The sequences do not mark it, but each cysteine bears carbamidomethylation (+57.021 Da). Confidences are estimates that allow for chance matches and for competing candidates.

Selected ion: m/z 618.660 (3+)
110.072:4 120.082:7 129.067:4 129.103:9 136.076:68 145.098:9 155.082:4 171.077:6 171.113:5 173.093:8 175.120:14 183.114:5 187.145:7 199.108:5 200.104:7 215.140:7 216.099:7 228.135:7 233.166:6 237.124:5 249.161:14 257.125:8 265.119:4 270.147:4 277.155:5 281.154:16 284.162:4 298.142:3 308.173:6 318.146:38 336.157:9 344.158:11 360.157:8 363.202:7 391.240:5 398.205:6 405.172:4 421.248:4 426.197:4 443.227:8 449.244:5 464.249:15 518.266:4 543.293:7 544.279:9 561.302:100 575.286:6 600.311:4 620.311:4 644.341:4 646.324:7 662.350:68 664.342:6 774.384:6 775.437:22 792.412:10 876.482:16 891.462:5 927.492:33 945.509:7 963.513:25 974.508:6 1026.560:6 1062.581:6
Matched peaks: {"y1": 175.120, "y3": 363.202, "y4": 464.249, "y5": 561.302, "y5++": 281.154, "y6": 662.350, "y7": 775.437, "y8": 876.482, "y9": 963.513, "y10": 1062.581, "b2": 173.093, "b3": 336.157, "b4": 449.244, "b9": 891.462, "y5-H2O": 543.293, "y5-NH3": 544.279, "y6-H2O": 644.341, "y9-H2O": 945.509, "b2-H2O": 155.082, "b3-H2O": 318.146, "b5-H2O": 518.266, "b6-H2O": 575.286, "b7-H2O": 646.324, "b8-H2O": 774.384, "a2": 145.098, "a4": 421.248, "p++": 927.492, "int(GA)": 129.067, "int(TP-CO)": 171.113, "int(TI-CO)": 187.145, "int(TP)": 199.108, "int(AQ)": 200.104, "int(TI)": 215.140, "int(SGA)": 216.099, "int(QV)": 228.135, "int(TY-CO)": 237.124, "int(YL-CO)": 249.161, "int(GAQ)": 257.125, "int(TY)": 265.119, "int(YL)": 277.155, "int(SGAQ)": 344.158, "imm Y": 136.076}
Shortlist:
#1 ATYLSGAQVSTITPTSTR [very strong]
Mods: none; Share of listed intensity explained: 83%; Protein: Prolow-density lipoprotein receptor-related protein 1 (LRP1, Q07954); Residues: 211-228; Species: Homo sapiens; Order not shown by the fragments: A1-T2, S5-Q8, S16-T17

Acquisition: This one is from Homo sapiens. Fragmentation: HCD.